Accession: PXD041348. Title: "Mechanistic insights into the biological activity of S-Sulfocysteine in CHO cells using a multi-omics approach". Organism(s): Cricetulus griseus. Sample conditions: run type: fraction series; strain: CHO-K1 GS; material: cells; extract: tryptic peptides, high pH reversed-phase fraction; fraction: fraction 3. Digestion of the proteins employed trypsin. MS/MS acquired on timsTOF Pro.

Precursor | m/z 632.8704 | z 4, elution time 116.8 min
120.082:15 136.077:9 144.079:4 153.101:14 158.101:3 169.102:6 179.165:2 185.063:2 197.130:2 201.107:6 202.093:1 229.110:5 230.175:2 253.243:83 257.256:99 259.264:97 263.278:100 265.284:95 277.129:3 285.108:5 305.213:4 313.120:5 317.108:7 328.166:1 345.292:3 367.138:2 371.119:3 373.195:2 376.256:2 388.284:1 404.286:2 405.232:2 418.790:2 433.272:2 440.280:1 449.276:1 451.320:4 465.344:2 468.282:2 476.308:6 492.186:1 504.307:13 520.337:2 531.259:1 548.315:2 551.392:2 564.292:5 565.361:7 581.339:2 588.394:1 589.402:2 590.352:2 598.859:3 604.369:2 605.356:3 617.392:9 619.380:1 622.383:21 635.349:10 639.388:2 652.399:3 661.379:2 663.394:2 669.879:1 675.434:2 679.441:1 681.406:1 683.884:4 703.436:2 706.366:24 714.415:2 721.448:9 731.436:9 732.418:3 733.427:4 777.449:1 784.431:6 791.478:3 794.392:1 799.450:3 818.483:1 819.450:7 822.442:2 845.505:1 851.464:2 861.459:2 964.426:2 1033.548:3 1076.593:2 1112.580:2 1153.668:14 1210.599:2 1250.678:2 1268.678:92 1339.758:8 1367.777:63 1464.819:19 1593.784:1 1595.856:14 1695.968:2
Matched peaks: 451.320 (y_1); 565.361 (y_2); 622.383 (y_3); 721.448 (y_4); 404.286 (b_1); 418.790 (b_2 2+); 476.308 (b_3 2+); 1153.668 (b_5); 1268.678 (b_6); 1367.777 (b_7); 1464.819 (b_8); 1595.856 (b_9); 604.369 (y_3-H2O); 605.356 (y_3-NH3); 703.436 (y_4-H2O); 1250.678 (b_6-H2O); 328.166 (int(VPM)); 305.213 (intact tag)
Proposed sequence: (tmtpro)-VK(tmtpro)DSDDVPMVLVGNK(tmtpro) 99%
Modified residues: a TMTpro tag on the N-terminus, a TMTpro tag on K2 and a TMTpro tag on K15
Monoisotopic mass: 2527.4501 Da
Precursor neutral mass: 2527.452 Da
Residues the ladder does not order: S4-D5, V10-L11